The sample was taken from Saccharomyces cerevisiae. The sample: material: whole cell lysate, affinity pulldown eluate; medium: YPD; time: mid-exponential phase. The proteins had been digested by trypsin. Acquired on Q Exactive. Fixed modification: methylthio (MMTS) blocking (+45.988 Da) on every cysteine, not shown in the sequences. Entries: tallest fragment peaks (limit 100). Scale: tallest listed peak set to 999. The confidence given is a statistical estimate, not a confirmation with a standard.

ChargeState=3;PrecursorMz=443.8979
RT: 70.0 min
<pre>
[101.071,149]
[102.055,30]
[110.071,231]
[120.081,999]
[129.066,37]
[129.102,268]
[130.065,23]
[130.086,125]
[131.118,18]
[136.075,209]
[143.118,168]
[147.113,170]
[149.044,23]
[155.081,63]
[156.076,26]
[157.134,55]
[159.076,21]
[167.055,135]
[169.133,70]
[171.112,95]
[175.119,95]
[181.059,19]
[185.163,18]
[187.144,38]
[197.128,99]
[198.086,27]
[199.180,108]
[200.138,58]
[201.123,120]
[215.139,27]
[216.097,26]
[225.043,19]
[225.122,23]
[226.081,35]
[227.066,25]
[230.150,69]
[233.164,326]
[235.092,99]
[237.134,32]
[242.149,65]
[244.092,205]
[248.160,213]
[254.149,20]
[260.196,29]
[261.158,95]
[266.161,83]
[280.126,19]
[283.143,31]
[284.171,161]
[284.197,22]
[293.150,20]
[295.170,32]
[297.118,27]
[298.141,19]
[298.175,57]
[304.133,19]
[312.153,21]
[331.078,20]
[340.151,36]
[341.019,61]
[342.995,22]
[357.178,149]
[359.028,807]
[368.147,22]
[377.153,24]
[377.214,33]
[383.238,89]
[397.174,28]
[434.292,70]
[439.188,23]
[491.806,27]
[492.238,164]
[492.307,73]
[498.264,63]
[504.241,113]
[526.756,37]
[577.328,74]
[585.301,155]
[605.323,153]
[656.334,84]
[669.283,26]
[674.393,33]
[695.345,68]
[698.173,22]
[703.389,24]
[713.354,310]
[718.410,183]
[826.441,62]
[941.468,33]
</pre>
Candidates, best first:
1. FLQDIGASDVHK, secure, 99%
Modified residues: none; Precursor mass error: -0.4 ppm; Intensity explained: 47%; Source protein: Spermine synthase SPE4 (SPE4, Q12455); Location: 155-166; Stretches of unproven order: F1-L2
What each peak is:
- imm. Q, 101.07
- imm. H, 110.07
- imm. F, 120.08
- y1-H2O, 129.10
- y1-NH3, 130.09
- y1, 147.11
- internal GAS-H2O, 198.09
- internal GAS, 216.10
- a2, 233.16
- internal IGA, 242.15
- b2, 261.16
- y2-H2O, 266.16
- y2, 284.17
- y5 2+, 293.15
- y7 2+, 357.18
- y3, 383.24
- internal SDVH, 439.19
- y4, 498.26
- b4, 504.24
- y10-NH3 2+, 526.76
- y5, 585.30
- y6, 656.33
- y7-H2O, 695.35
- y7, 713.35
- y8, 826.44
- y9, 941.47